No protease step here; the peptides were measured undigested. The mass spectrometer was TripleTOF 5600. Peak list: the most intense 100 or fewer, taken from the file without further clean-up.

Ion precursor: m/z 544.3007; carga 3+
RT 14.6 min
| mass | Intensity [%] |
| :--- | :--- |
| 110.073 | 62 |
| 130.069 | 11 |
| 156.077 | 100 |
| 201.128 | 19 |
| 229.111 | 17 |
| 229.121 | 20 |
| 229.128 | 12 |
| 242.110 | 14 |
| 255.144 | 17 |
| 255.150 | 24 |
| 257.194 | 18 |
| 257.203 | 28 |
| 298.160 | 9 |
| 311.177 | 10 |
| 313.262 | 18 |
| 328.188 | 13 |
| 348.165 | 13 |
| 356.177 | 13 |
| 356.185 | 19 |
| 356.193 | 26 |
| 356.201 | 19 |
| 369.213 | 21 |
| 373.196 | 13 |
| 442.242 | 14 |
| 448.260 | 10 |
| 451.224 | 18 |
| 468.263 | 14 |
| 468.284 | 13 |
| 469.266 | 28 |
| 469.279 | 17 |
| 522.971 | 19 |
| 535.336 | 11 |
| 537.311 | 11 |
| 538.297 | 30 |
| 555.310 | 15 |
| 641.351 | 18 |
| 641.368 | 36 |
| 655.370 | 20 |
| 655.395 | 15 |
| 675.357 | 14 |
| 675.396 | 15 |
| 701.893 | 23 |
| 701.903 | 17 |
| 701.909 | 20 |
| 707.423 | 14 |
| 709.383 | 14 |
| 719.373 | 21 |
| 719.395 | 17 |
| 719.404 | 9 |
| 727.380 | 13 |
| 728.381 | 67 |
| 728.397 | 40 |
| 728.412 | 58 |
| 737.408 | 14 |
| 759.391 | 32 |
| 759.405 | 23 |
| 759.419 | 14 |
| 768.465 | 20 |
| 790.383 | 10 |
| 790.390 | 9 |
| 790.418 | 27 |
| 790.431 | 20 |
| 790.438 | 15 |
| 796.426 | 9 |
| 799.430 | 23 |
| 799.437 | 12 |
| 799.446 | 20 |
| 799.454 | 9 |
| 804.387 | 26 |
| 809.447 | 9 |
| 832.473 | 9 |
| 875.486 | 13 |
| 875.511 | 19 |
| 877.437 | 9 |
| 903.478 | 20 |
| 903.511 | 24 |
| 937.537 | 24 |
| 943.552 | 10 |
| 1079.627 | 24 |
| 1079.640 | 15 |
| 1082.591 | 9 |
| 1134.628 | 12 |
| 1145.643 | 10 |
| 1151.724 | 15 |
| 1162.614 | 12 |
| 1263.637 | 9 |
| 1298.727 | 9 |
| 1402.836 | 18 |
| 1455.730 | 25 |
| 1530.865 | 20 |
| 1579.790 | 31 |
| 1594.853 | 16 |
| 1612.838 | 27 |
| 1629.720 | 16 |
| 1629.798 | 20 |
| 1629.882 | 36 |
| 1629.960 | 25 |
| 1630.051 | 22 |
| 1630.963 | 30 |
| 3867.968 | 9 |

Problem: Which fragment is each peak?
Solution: 110.073 immonium H | 156.077 y1 | 201.128 a2 | 229.121 b2 | 255.144 y2 | 356.193 y3 | 468.263 y13^3 | 468.284 b4-17 | 469.279 y4 | 522.971 prec-64^3 | 538.297 prec-18^3 | 555.310 b5-17 | 641.368 y6 | 701.893 y13^2 | 719.373 b6 | 728.397 y7 | 759.405 y14^2 | 768.465 b7-64 | 799.430 y8 | 832.473 b7 | 875.511 a8 | 903.511 b8 | 1082.591 y11-64 | 1134.628 a11 | 1162.614 b11

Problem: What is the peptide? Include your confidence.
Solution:
  IDKKSM[Oxidation]IASTAITVH (99%)